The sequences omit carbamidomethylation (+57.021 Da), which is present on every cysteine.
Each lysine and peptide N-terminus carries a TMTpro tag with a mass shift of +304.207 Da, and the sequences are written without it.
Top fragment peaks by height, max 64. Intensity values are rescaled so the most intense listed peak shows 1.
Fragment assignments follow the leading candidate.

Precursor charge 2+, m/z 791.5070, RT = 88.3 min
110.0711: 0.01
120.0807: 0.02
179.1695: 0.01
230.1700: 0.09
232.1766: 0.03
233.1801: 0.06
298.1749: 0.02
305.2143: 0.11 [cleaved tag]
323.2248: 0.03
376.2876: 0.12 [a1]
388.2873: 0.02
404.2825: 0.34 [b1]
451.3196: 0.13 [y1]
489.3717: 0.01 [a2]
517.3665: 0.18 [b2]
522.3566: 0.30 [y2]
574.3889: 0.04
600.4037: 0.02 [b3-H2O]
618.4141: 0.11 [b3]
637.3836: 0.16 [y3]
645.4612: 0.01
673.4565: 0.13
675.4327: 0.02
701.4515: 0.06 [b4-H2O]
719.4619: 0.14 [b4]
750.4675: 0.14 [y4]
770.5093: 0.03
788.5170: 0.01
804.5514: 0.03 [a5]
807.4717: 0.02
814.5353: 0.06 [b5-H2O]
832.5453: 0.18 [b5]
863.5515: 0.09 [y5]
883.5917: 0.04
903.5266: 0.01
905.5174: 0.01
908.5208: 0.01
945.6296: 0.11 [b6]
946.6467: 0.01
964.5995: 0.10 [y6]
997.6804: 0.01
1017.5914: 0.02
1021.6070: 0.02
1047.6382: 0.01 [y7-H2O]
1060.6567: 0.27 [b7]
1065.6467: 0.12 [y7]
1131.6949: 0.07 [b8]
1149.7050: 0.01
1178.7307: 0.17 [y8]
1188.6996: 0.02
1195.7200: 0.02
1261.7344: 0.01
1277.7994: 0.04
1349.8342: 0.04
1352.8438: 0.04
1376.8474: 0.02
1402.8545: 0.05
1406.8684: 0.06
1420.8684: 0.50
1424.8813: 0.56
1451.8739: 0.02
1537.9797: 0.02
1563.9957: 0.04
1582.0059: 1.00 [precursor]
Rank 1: VLTTLLDAK 0.99
Modified residues: only the fixed ones
Monoisotopic mass: 1580.9998 Da
Share of listed intensity explained: 65%
Cleavages seen: 8 of 8
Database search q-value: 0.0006
Taxon: Rattus norvegicus

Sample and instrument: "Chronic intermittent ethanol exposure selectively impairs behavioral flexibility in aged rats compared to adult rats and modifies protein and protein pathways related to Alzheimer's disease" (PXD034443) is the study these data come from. The sample analysed here came from Rattus norvegicus. Recorded for this sample: material: hippocampus; time: aged (70 weeks old at start); tmt mix: ethanol gavage and water gavage rats; fraction: 19. Digestion was done with trypsin. The mass spectrometer was Q Exactive HF.